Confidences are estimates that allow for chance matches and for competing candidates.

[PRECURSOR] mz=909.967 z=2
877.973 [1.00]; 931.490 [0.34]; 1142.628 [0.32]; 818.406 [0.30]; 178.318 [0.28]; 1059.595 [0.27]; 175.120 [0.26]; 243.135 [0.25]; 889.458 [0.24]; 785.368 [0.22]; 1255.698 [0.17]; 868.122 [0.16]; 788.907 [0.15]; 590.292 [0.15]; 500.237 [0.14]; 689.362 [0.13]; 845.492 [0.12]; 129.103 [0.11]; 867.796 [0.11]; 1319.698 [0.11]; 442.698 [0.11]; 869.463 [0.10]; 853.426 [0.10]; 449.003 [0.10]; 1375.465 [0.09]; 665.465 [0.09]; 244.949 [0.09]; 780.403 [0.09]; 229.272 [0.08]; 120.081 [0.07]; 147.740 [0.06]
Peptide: LEEQLM[Oxidation]KLEVQATDR (99%)
Mods: oxidation on M6 | Theoretical neutral mass: 1817.9193 Da | Explained intensity: 64% | Taxon: Homo sapiens | Observed mass: 1817.919 Da
Marked peaks: 175.120 is y1; 243.135 is b2; 500.237 is b4; 590.292 is y5; 689.362 is y6; 788.907 is y13²⁺; 818.406 is y7; 853.426 is y14²⁺; 877.973 is precursor-CH4SO²⁺; 931.490 is y8; 1059.595 is y9; 1142.628 is y10-CH4SO; 1255.698 is y11-CH4SO; 1319.698 is y11

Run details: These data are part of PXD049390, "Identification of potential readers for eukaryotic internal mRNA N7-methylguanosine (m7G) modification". In terms of species, the sample is from Homo sapiens. Sample conditions: strain: HepG2; material: cell lysate; extract: biotinylated RNA probe streptavidin pull-down; fraction: gel band 03. The peptides result from digestion with trypsin. Instrument for these spectra: Orbitrap Fusion Lumos.